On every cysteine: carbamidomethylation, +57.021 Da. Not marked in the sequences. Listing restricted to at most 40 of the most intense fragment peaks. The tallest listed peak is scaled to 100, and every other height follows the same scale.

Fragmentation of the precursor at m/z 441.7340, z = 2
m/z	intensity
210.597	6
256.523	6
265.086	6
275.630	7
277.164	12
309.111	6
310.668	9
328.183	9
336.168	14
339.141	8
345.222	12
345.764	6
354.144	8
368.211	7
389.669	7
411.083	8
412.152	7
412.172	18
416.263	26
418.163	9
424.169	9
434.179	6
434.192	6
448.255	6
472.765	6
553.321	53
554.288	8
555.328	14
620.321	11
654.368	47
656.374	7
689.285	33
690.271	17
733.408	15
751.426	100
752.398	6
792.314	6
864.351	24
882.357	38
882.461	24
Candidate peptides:
#1 MPTHAGLR, very strong
Mods: none
Calculated mass: 881.4542 Da
Precursor mass error: -0.8 ppm
Intensity explained: 48%
Protein: Heat-inducible transcription repressor HrcA (hrcA, B8GXP3)
Observed mass: 881.453 Da
Stretches of unproven order: G6-R8
Peak labels: 345.222 y3 +GLR, 416.263 y4 +A, 553.321 y5 +H, 277.164 y5^2, 654.368 y6 +T, 751.426 y7 +P, 733.408 y7-18, 882.461 p, 336.168 int(PTH)

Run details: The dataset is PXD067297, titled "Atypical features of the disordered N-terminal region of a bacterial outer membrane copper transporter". Sample: Caulobacter vibrioides NA1000. Experimental condition: strain: NA1000; medium: PYE. Protein cleavage by trypsin. Spectrometer: timsTOF Pro.